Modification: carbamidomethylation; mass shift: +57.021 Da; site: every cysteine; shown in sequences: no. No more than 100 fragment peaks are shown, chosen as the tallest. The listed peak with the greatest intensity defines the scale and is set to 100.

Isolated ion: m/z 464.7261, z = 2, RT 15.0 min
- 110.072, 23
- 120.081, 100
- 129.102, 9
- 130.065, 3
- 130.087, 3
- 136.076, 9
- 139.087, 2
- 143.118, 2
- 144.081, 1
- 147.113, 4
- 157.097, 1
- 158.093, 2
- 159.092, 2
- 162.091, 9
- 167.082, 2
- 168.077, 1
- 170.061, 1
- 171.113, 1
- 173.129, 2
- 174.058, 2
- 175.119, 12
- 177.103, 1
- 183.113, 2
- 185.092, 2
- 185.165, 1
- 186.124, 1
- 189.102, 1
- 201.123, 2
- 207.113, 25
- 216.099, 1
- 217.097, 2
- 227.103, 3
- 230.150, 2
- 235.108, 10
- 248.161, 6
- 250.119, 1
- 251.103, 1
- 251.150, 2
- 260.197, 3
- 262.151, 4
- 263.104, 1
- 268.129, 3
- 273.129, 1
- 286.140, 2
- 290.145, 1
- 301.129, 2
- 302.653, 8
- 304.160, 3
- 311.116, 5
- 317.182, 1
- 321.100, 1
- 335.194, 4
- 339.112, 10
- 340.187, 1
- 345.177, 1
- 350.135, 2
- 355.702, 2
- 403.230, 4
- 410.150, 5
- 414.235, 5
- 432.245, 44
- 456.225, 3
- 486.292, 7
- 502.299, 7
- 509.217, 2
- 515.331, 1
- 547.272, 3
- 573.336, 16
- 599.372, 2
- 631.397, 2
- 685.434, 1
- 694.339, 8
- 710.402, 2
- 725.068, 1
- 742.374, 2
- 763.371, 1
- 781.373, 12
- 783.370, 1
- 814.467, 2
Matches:
1. FSFDPSTK - 0.99
Formula: C43H61N9O14
Calculated mass: 927.4338 Da
Error: +4.1 ppm
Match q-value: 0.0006
Ion assignments:
imm. F: 120.08
y1-H2O: 129.10
y1-NH3: 130.09
y1: 147.11
int. PS-CO: 157.10
int. PS-H2O: 167.08
int. PS: 185.09
a2: 207.11
b2-H2O: 217.10
y2-H2O: 230.15
b2: 235.11
y2: 248.16
int. FD: 263.10
int. PST-H2O: 268.13
int. PST: 286.14
y3-H2O: 317.18
y3: 335.19
int. SFD: 350.14
y4-H2O: 414.24
y4: 432.25
y5: 547.27
y6: 694.34
y7: 781.37

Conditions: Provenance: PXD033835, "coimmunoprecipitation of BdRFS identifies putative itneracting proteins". Sample source (organism): Brachypodium distachyon. Sample conditions: material: leaf; health: healthy; extract: co-immunoprecipitation eluate, in-gel trypsin digest. Digest: trypsin. The peptide ions were fragmented by HCD; the mass spectrometer was Q Exactive HF.